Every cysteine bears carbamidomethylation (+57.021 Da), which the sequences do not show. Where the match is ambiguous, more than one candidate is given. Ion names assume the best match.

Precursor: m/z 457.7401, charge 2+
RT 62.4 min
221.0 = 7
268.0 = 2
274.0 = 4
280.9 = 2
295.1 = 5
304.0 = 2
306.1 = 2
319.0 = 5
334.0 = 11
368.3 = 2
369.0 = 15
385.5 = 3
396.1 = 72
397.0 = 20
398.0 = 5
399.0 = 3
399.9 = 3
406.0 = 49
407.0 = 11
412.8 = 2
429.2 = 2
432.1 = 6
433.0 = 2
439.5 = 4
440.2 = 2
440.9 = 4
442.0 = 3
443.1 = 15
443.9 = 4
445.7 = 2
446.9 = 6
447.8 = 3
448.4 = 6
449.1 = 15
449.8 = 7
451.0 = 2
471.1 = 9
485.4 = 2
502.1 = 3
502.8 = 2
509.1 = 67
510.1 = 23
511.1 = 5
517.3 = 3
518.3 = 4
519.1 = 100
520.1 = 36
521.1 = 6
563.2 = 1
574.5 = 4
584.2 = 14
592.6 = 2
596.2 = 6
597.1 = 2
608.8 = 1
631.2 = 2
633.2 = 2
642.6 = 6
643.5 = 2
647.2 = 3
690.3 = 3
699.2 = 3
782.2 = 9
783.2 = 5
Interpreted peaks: 319.0: y2 +WN | 406.0: y3 +S | 519.1: y4 +I | 647.2: y5 +Q | 396.1: b4 | 509.1: b5 +I | 596.2: b6 +S | 782.2: b7 +W | 502.1: y4-NH3 | 397.0: b4 isotope | 407.0: y3 isotope | 510.1: b5 isotope | 520.1: y4 isotope | 597.1: b6 isotope | 783.2: b7 isotope
Possible peptides:
1) GPLQISWN, probability 65%
2) GPIQLSWN, probability 5%
3) GPIQISWN, probability 5%
4) GPLQLSWN, probability 5%
I/L variants: identical fragment masses.

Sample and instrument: The protease used was trypsin. MS/MS fragmentation: CID. The fragment scans are low resolution (about ±0.5 m/z).